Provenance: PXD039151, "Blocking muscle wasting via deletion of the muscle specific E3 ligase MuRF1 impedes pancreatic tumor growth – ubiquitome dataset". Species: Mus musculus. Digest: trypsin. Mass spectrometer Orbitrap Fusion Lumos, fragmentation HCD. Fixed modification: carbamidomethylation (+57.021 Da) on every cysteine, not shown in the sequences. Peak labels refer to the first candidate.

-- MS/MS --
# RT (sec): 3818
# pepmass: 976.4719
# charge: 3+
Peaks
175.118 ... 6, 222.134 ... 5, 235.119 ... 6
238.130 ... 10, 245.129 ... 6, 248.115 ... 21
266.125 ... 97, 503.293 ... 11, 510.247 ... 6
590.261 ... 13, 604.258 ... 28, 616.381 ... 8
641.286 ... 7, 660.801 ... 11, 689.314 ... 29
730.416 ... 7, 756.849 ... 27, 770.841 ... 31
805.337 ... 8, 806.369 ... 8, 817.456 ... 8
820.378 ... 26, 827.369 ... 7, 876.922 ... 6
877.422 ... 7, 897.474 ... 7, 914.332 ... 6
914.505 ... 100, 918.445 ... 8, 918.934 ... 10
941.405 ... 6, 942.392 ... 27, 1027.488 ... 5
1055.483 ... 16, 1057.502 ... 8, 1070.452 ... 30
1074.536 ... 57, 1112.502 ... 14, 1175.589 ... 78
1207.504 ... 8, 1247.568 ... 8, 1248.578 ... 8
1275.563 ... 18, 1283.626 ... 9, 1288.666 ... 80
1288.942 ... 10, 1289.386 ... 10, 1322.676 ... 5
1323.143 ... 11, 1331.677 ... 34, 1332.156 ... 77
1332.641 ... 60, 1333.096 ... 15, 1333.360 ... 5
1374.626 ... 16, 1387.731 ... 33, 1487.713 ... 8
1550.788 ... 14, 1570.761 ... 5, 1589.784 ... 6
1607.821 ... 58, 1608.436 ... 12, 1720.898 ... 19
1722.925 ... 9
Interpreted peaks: 175.118 y1 +R; 503.293 y5; 616.381 y6 +L; 730.416 y7 +N; 817.456 y8 +S; 914.505 y9 +P; 1074.536 y10 +C; 1175.589 y11 +T; 1288.666 y12 +L; 1387.731 y13 +V; 1550.788 y14 +Y; 1607.821 y15 +G; 1720.898 y16 +L; 266.125 b3 +AGH; 510.247 b5 +PF; 641.286 b6 +M; 827.369 b7 +W; 941.405 b8 +N; 1070.452 b9 +E; 1207.504 b10 +H; 604.258 b10²⁺; 660.801 b11²⁺ +L; 689.314 b12²⁺ +G; 770.841 b13²⁺ +Y; 820.378 b14²⁺ +V; 876.922 b15²⁺ +L; 897.474 y9-NH3; 1057.502 y10-NH3; 1589.784 y15-H2O; 1323.143 y23-NH3²⁺; 248.115 b3-H2O; 918.445 b16-H2O²⁺; 918.934 b16-NH3²⁺; 238.130 a3; 235.119 int. HP; 245.129 int. PF; 805.337 int. PFMWNE; 877.422 b15²⁺ M+1
Ranking:
  AGHPFMWNEHLGYVLTCPSNLGTGLR | 0.99
Chemical formula: C131H195N37O36S2
Precursor error: -2.3 ppm
Explained intensity: 67%
Backbone bonds with an ion: 19 of 25
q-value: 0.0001
Species: Mus musculus
Neutral mass: 2926.394 Da
Residues the ladder does not order: A1-H3, P4-F5, G22-L25